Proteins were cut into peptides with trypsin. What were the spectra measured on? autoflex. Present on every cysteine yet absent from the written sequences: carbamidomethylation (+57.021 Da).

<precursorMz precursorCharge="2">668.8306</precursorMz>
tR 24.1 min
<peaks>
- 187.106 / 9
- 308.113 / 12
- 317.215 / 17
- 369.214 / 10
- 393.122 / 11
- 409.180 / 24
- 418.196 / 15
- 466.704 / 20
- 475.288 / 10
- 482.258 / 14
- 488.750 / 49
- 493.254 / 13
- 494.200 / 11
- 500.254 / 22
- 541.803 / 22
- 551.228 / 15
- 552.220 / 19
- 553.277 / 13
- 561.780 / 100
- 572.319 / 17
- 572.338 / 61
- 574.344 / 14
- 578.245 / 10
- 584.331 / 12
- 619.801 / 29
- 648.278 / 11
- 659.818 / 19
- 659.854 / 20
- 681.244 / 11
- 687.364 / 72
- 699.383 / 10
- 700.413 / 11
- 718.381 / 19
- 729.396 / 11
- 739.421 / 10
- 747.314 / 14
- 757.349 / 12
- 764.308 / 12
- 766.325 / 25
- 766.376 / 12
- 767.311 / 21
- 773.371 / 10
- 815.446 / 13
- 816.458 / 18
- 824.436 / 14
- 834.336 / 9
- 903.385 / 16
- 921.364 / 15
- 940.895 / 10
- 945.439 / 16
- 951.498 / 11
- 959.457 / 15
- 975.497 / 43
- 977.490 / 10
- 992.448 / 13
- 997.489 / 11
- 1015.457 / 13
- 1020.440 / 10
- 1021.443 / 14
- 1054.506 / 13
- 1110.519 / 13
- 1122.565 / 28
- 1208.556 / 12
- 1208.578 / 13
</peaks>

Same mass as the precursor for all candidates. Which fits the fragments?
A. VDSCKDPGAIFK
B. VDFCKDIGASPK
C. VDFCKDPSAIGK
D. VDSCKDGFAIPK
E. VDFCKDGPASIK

C fits best.

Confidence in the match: confident
Peak identities: 317.215 y3, 475.288 y5, 572.338 y6, 687.364 y7, 815.446 y8, 975.497 y9, 1122.565 y10, 561.780 y10(2+), 1020.440 b9, 553.277 y10-17(2+), 747.314 b6-18, 187.106 a2, 992.448 a9, 659.818 prec-18(2+), 369.214 int(PSAI), 551.228 int(DFCK)